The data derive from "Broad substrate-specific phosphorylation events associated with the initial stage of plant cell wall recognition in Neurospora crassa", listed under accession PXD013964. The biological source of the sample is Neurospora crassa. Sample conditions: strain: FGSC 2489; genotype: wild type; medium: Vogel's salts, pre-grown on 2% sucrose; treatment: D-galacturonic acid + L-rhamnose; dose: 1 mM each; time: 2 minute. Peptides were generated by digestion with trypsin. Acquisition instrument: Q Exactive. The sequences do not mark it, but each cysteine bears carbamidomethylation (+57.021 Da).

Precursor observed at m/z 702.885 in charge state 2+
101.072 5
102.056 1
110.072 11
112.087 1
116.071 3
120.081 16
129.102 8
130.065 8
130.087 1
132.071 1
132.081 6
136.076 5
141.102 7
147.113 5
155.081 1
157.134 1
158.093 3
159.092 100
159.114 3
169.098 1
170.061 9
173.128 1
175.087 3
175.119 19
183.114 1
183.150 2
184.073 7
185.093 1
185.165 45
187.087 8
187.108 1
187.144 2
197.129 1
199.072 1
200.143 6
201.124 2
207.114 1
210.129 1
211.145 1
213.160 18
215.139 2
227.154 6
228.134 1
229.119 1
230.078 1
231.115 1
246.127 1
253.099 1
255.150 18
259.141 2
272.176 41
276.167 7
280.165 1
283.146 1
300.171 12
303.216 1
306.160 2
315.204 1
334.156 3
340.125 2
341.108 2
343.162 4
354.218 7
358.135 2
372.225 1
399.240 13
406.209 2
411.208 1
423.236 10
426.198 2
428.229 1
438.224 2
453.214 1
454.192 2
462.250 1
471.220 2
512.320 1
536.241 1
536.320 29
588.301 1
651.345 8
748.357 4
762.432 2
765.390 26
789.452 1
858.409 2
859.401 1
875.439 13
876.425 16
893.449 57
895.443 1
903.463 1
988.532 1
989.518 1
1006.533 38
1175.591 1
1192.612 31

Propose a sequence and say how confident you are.
VIWIQNDLFTR [very high, 99%]

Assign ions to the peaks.
immonium W = 159.092, y7 = 893.449, a2 = 185.165, IW-CO internal = 272.176, y8 = 1006.533, y9 = 1192.612, y4 = 536.320, y6 = 765.390, y1 = 175.119, b2 = 213.160, immonium F = 120.081, y7-NH3 = 876.425, b3 = 399.240, y7-H2O = 875.439, IW internal = 300.171, y3 = 423.236, y5 = 651.345, y2 = 276.167, immonium Q = 101.072, NDL internal = 343.162, y6-NH3 = 748.357, y1-NH3 = 158.093, DL-CO internal = 201.124, QND internal = 358.135, IQND internal = 471.220, y7-H2O 2+ = 438.224, y2-NH3 = 259.141, y3-NH3 = 406.209, ND internal = 230.078, y9-NH3 = 1175.591, immonium R-NH3 = 112.087, y9-NH3 2+ = 588.301, DL internal = 229.119, WIQ internal = 428.229, b4 = 512.320

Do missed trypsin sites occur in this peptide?
There are none.

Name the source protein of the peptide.
Globin-sensor domain-containing protein (NCU07352, V5IR89), residues 189 to 199.